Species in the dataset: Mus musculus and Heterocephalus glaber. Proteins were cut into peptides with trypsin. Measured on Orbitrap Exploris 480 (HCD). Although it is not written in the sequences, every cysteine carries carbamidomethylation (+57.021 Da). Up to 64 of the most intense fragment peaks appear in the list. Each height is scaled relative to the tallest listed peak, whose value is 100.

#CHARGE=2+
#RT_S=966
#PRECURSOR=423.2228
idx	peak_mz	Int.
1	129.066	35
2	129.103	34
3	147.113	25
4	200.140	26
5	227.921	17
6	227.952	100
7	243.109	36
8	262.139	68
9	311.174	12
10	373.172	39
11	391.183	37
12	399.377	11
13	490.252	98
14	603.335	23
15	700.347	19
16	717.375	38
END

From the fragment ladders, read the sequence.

Precursor neutral mass is 844.431 Da (m/z 423.2228, charge state 2+).

y series, read from the C-terminus, beginning at water plus a proton (19.018):
y1 147.113: +128.095 = K
y2 262.139: +115.026 = D
y3 391.183: +129.044 = E
y4 490.252: +99.069 = V
y5 603.335: +113.083 = L/I
y6 717.375: +114.040 = N
From the final y ion to the whole peptide (MH+): 128.06 = a gap that fits Q, or A + G (order open)

From a start of one proton (1.007), the b ions read from the N-terminal end:
b 129.066: +128.059 = a gap that fits Q, or A + G (order open)
b 243.109: +114.043 = N

Together the steps give (128.059 Da)NLVEDK, with each open stretch written as its mass. Each L may be isoleucine.

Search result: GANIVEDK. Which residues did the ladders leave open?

GA weighs 128.059, for the gap of 128.059.
Total: 844.429 Da calculated, 844.431 Da from the precursor.

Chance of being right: 99%
Annotated peaks: 147.113 is y1 +K, 262.139 is y2 +D, 391.183 is y3 +E, 490.252 is y4 +V, 603.335 is y5 +I, 717.375 is y6 +N, 129.066 is b2 +GA, 243.109 is b3 +N, 129.103 is y1-H2O, 373.172 is y3-H2O, 700.347 is y6-NH3